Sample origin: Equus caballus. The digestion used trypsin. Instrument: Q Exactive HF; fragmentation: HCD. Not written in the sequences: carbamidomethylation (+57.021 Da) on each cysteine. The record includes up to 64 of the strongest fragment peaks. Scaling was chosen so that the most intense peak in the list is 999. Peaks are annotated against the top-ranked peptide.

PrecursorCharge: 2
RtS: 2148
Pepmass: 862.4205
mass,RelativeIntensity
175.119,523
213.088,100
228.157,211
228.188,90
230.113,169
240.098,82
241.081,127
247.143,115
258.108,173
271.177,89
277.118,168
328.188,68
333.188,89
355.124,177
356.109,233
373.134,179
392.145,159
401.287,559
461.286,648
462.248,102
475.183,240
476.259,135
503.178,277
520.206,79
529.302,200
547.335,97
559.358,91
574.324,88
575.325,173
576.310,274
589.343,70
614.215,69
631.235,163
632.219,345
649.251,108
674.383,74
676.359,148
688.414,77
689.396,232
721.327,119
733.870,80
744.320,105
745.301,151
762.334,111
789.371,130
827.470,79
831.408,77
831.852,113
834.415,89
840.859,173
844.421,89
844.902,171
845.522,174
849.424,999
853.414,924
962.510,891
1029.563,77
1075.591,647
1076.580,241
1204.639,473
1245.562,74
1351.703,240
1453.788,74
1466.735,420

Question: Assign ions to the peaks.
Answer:
230.113 → a2
240.098 → b2-H2O
241.081 → b2-NH3
258.108 → b2
277.118 → int. FE
355.124 → b3-H2O
356.109 → b3-NH3
373.134 → b3
392.145 → int. EDF
461.286 → y4
503.178 → b4-NH3
520.206 → b4
529.302 → y9-H2O++
576.310 → y5
631.235 → b5-H2O
632.219 → b5-NH3
649.251 → b5
676.359 → y11++
689.396 → y6
733.870 → y12++
744.320 → b6-H2O
745.301 → b6-NH3
762.334 → b6
789.371 → b13++
831.408 → y7-H2O
849.424 → y7
853.414 → precursor-H2O++
962.510 → y8
1075.591 → y9
1204.639 → y10
1245.562 → b10-H2O
1351.703 → y11
1466.735 → y12

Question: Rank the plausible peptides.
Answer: QEDFELLCLDGTRK
Reliability: secure, 99%

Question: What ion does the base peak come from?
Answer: m/z 849.424 is identified as y7, representing the last 7 residues (CLDGTRK), charge 1+.

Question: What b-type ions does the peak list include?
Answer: b2, b3, b4, b5, b6 and b13.

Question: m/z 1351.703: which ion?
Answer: The peak at m/z 1351.703 is y11: the last 11 residues (FELLCLDGTRK), charge 1+.

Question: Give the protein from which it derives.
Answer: Lactotransferrin (LTF, O77811), residues 572 to 585.